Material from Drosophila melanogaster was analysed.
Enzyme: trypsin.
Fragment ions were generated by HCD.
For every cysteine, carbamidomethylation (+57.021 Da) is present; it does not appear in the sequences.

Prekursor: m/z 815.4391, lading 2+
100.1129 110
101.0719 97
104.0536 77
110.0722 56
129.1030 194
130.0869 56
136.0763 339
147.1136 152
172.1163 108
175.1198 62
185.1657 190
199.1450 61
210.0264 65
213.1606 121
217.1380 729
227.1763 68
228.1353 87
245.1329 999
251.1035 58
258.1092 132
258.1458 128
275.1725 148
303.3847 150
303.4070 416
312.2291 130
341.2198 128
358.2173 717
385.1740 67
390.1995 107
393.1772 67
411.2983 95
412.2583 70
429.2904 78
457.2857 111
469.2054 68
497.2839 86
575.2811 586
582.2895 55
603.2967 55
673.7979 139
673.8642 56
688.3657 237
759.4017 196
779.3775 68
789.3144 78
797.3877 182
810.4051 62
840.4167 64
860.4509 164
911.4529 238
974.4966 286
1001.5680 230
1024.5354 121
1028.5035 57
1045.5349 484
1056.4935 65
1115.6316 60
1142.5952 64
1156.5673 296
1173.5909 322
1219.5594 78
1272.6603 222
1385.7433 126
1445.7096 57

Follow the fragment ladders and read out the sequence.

At charge 2+, a precursor m/z of 815.4391 gives a neutral mass of 1628.864 Da.

Starting from water plus a proton (19.018), the y series reads from the C-terminus:
y1 147.1136: +128.0958 = K
y2 275.1725: +128.0589 = Q
y3 390.1995: +115.0270 = D
y5 575.2811: +185.0816 = perhaps A + N, or G + Q (order unknown)
y6 688.3657: +113.0846 = L/I
y7 759.4017: +71.0360 = A
y8 860.4509: +101.0492 = T
y9 974.4966: +114.0457 = N
y10 1045.5349: +71.0383 = A
y11 1173.5909: +128.0560 = Q
y12 1272.6603: +99.0694 = V
y13 1385.7433: +113.0830 = L/I
What remains between the final y ion and the whole peptide (MH+)? 244.13 = perhaps F + P, or L/I + M (order unknown)

b ladder, starting at 1.007 for a proton, read from the N-terminus:
b2 245.1329: +244.1256 = perhaps F + P, or L/I + M (order unknown)
b3 358.2173: +113.0844 = L/I
b4 457.2857: +99.0684 = V

Reading, N- to C-terminus: <244.1256>LVQANTAL<185.0816>DQK (unresolved stretches are given as masses). Read L as L or I.

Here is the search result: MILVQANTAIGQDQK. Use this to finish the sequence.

- MI: calculated 244.125, observed 244.1256
- GQ: calculated 185.080, observed 185.0816
Total: 1628.856 Da calculated, 1628.864 Da from the precursor.

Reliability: 0.99
Peak identities: {"Imm-Q": 101.07, "Imm-M": 104.05, "y1-H2O": 129.10, "y1-NH3": 130.09, "y1": 147.11, "int LV-CO": 185.17, "int LV": 213.16, "a2": 217.14, "int IL": 227.18, "int VQ": 228.14, "b2": 245.13, "y2-NH3": 258.15, "y2": 275.17, "int LVQ": 341.22, "b3": 358.22, "y3": 390.20, "int LVQA": 412.26, "a4": 429.29, "b4": 457.29, "y5": 575.28, "y6": 688.37, "y7": 759.40, "y8": 860.45, "y9": 974.50, "y10-NH3": 1028.50, "y10": 1045.53, "y11-NH3": 1156.57, "y11": 1173.59, "y12": 1272.66, "y13": 1385.74}